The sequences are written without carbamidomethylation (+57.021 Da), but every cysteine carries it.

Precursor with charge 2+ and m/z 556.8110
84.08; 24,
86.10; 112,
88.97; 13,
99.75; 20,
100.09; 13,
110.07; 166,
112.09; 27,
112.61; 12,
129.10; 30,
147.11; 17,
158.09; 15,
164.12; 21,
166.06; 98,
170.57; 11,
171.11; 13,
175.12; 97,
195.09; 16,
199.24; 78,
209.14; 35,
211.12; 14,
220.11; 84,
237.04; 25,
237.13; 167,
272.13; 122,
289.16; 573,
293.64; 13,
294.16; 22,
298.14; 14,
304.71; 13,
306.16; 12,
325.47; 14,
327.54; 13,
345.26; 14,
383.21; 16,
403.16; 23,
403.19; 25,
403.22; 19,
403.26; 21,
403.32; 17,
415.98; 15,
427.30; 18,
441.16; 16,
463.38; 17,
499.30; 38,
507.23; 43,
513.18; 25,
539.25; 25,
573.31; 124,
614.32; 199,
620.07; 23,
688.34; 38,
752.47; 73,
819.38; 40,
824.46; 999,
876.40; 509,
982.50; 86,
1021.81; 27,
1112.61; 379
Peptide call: LGTARPIDNR (90%)
Formula: C46H81N17O15
Error: -2.1 ppm
Share of listed intensity explained: 56%
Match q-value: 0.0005
Measured neutral mass: 1111.607 Da
Residues whose order the peaks leave open: L1-G2, T3-R5, P6-D8
Annotation:
ion	m/z
immonium L/I	86.10
immonium R-NH3	112.09
y(1)-NH3	158.09
b(2)	171.11
y(1)	175.12
y(2)-NH3	272.13
y(2)	289.16
b(5)	499.30
y(5)	614.32
b(8)	824.46
y(9)-NH3	982.50
prec	1112.61

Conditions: This sample is of Schistosoma mansoni origin. Proteins were digested with trypsin. The mass spectrometer used for acquisition was Q Exactive HF.